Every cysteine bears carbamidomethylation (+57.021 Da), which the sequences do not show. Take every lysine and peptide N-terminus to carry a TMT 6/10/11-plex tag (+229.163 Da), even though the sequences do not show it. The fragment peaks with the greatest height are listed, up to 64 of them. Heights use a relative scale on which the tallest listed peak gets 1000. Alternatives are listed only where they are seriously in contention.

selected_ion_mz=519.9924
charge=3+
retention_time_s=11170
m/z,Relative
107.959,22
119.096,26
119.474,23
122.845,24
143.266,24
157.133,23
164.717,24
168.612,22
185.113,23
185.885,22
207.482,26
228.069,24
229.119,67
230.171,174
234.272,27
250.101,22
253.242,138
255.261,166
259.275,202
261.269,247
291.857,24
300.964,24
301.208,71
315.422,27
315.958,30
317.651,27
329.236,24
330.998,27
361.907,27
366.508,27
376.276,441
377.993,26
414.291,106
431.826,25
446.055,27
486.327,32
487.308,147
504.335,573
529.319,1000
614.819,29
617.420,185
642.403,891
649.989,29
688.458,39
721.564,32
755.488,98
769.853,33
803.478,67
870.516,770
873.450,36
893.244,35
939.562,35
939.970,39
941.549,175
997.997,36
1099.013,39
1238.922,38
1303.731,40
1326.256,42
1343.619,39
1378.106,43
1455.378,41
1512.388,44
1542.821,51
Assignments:
m/z 376.276: y1
m/z 504.335: y2
m/z 617.420: y3
m/z 688.458: y4
m/z 803.478: y5
m/z 301.208: b1
m/z 414.291: b2
m/z 529.319: b3
m/z 642.403: b4
m/z 755.488: b5
m/z 870.516: b6
m/z 941.549: b7
m/z 486.327: y2-H2O
m/z 487.308: y2-NH3
m/z 229.119: internal ID
m/z 230.171: cleaved tag
Sequence: AIDLLDALQK
Chance of being right: 99%
Modified residues: only the fixed ones
Monoisotopic mass: 1556.9543 Da
Explained intensity: 70%
Bond coverage: 9 of 9
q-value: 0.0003
Stretches of unproven order: none

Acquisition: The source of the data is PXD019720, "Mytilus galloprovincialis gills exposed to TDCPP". In terms of species, the sample is from Mytilus galloprovincialis. Conditions of this sample: run type: fraction series; material: gills; mixed conditions: control, solvent control (acetone) and TDCPP 10 µg/L at 7 and 28 days; extract: high pH reversed-phase peptide fraction; fraction: fraction 5. Enzyme used for proteolysis: trypsin. The data come from LTQ Orbitrap Elite.